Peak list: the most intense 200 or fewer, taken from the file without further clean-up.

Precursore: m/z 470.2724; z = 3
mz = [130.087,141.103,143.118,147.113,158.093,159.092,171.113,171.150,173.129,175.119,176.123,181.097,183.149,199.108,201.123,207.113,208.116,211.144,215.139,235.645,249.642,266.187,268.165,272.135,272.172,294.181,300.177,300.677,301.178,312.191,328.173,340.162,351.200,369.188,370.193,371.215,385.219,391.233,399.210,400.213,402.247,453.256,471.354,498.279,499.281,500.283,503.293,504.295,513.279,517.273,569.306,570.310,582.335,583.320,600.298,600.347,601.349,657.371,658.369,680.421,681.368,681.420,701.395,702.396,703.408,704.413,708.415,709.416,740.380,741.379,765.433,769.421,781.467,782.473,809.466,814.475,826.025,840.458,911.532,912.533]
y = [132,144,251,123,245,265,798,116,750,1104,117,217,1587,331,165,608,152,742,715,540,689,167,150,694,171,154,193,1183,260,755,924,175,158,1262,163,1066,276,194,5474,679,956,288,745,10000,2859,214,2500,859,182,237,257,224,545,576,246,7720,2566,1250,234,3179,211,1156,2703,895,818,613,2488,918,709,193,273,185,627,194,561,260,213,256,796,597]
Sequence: (+57.02)-RNAVPITPTLNR
Conf.: 70%
Other possibilities: none of these (confidence 30%)
Measured neutral mass: 1407.795 Da
Fragment assignments: y1 at 175.119, y3 at 402.247, y4 at 503.293, y5 at 600.347, y5^2 at 300.677, y6 at 701.395, y6^2 at 351.200, y7 at 814.475, y8 at 911.532, b2 at 328.173, b3 at 399.210, b4 at 498.279, b4^2 at 249.642, b6 at 708.415, b7 at 809.466, y1-17 at 158.093, y2-17 at 272.135, y3-17 at 385.219, y5-18 at 582.335, y5-17 at 583.320, a2 at 300.177, a3 at 371.215, a6 at 680.421, a7 at 781.467, int(AV-28) at 143.118, int(AV) at 171.113, int(TP-18) at 181.097, int(PI-28) at 183.149, int(TP) at 199.108, int(PI) at 211.144, int(IT) at 215.139, int(AVP) at 268.165, int(PIT-18) at 294.181, int(PIT) at 312.191, y1 isotope at 176.123, y5^2 isotope at 301.178, b3 isotope at 400.213, b4 isotope at 499.281, b4 2nd isotope at 500.283, y4 isotope at 504.295, y5 isotope at 601.349, a6 isotope at 681.420, y6 isotope at 702.396, b6 isotope at 709.416, a7 isotope at 782.473, y8 isotope at 912.533

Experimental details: The sample under study is from Mus musculus. Recorded for this sample: material: soleus muscle fiber sarcoplasm, laser-microdissected; extract: tryptic digest. The proteins underwent trypsin digestion. Measured on Q Exactive.